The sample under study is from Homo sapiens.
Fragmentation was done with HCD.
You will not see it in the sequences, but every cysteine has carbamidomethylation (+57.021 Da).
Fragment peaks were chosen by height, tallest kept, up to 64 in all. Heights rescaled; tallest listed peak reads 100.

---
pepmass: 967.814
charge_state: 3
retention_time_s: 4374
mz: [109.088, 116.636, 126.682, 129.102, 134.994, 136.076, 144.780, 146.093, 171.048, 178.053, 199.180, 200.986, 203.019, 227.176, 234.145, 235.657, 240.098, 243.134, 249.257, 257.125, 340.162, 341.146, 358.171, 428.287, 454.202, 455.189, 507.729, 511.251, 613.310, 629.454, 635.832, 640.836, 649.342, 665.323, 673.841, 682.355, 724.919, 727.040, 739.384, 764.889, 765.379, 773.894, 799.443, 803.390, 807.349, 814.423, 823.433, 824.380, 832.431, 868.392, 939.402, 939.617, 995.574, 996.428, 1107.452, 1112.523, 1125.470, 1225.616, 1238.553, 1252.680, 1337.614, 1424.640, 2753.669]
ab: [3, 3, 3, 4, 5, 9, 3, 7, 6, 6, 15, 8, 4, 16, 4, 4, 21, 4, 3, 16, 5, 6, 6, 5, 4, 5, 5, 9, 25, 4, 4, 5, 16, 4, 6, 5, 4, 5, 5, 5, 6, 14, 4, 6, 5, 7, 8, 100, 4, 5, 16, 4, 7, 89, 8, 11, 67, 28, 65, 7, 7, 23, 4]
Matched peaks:
mz,ion
234.15,y2 +SK
511.25,y4 +NY
824.38,y7 +PSE
939.40,y8 +D
996.43,y9 +G
1125.47,y10 +E
1238.55,y11 +L
1337.61,y12 +V
1424.64,y13 +S
799.44,b6
739.38,b12²⁺
832.43,b14²⁺ +SV
129.10,y1-H2O
807.35,y7-NH3
1107.45,y10-H2O
649.34,b11-NH3²⁺
773.89,b13-H2O²⁺
823.43,b14-H2O²⁺
199.18,int(II-CO)
227.18,int(II)
243.13,int(LE)
136.08,imm. Y
Candidates: {"(+42.01)-ICRIITKGTQTYSVLEGDPSENYSK": "90%"}
Modifications: acetylation on the N-terminus; Calculated mass: 2900.4226 Da; Explained intensity: 63%; Backbone bonds with an ion: 10 of 24; Residues the ladder does not order: I1-T6, K7-Y12, P19-E21, N22-Y23, S24-K25